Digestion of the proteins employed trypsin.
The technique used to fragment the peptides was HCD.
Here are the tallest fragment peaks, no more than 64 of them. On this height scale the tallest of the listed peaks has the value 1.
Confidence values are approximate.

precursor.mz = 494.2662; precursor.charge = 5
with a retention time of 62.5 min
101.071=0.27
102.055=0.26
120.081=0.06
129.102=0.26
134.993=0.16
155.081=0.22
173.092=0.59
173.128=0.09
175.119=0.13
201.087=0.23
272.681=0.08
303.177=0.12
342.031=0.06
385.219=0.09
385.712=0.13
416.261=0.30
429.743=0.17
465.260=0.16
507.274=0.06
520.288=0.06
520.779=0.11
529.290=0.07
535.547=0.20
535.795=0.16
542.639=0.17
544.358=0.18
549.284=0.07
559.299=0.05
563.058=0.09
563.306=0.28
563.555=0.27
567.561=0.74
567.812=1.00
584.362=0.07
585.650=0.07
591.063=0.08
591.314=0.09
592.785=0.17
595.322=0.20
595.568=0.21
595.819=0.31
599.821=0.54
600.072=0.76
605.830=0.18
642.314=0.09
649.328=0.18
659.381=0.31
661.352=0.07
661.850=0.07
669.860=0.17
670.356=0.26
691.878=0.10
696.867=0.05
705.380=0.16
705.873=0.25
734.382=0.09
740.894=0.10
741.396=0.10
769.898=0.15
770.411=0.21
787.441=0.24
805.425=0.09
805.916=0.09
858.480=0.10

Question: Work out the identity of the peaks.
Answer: 175.119 y1 +R, 303.177 y2 +Q, 416.261 y3 +L, 544.358 y4 +K, 272.681 y4 2+, 659.381 y5 +D, 787.441 y6 +Q, 858.480 y7 +A, 429.743 y7 2+, 465.260 y8 2+ +A, 529.290 y9 2+ +Q, 542.639 y14 3+, 585.650 y15 3+ +E, 201.087 b2 +AE, 592.785 b10 2+, 649.328 b11 2+ +L, 705.873 b12 2+ +L, 769.898 b13 2+ +Q, 770.411 y6-NH3, 385.219 y6-H2O 2+, 385.712 y6-NH3 2+, 520.288 y9-H2O 2+, 520.779 y9-NH3 2+, 696.867 b12-H2O 2+, 173.092 a2, 101.071 imm(Q), 102.055 imm(E)

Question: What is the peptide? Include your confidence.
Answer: AEQLRDEARDLLQAAQDKLQR 0.99

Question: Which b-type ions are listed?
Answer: b2, b10, b11, b12 and b13.

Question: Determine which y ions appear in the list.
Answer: y1, y2, y3, y4, y5, y6, y7, y8, y9, y14 and y15.